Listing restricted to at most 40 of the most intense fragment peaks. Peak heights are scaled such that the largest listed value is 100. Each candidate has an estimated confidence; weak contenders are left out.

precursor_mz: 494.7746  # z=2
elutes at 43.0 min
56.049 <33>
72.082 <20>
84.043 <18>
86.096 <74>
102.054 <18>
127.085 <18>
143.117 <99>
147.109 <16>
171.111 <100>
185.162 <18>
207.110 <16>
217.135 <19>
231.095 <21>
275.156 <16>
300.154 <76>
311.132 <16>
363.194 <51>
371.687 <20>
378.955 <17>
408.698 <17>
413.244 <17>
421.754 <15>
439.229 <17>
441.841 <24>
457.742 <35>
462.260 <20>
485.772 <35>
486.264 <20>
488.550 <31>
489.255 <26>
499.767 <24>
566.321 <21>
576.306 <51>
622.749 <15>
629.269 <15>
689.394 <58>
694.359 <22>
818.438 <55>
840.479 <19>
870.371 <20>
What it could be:
1) GLEINVSTR [confident, 99%]
PTMs: none
Molecular formula: C41H73N13O15
Monoisotopic mass: 987.5349 Da
Precursor mass error: -0.3 ppm
Protein: VQ domain-containing protein (L484_021565, W9RSU9)
Interpreted peaks: 72.082 = V immonium; 84.043 = E-H2O immonium; 86.096 = L/I immonium; 102.054 = E immonium; 143.117 = a2; 171.111 = b2; 300.154 = b3; 363.194 = y3; 413.244 = b4; 457.742 = y8-NH3++; 462.260 = y4; 485.772 = precursor-H2O++; 486.264 = precursor-NH3++; 576.306 = y5; 689.394 = y6; 818.438 = y7

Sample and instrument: The sample originates from Morus alba. Sample details: material: suspension culture cells; extract: total protein, phenol extraction, tryptic digest. The sample was digested using trypsin. Fragmentation: CID; instrument: 6550 iFunnel Q-TOF LC/MS.